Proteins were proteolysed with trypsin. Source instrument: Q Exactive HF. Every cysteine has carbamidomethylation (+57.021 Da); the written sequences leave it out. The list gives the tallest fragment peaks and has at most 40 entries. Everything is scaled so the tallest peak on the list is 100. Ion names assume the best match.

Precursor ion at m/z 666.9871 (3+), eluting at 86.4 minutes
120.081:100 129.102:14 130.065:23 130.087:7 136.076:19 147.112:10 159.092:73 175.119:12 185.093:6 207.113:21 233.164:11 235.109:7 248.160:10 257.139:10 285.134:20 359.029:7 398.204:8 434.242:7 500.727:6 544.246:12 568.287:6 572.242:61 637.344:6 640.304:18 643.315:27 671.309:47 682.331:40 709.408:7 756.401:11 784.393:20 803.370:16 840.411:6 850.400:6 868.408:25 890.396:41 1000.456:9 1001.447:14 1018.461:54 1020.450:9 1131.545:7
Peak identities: [(175.12, "y1 +R"), (640.30, "y5"), (803.37, "y6 +Y"), (890.40, "y7 +S"), (1018.46, "y8 +Q"), (1131.55, "y9 +L"), (285.13, "b2 +HF"), (235.11, "b4^2 +PS"), (568.29, "b5 +V"), (682.33, "b6 +N"), (868.41, "b7 +W"), (1000.46, "y8-H2O"), (500.73, "y8-H2O^2"), (850.40, "b7-H2O"), (257.14, "a2"), (840.41, "a7"), (185.09, "int PS"), (398.20, "int PSVN"), (120.08, "imm F"), (136.08, "imm Y"), (159.09, "imm W")]
Best candidate: HFPSVNWLQSYSNYTR
Conf.: 99%
Modifications: none
Error: +0.5 ppm
Share of listed intensity explained: 60%
Observed mass: 1997.939 Da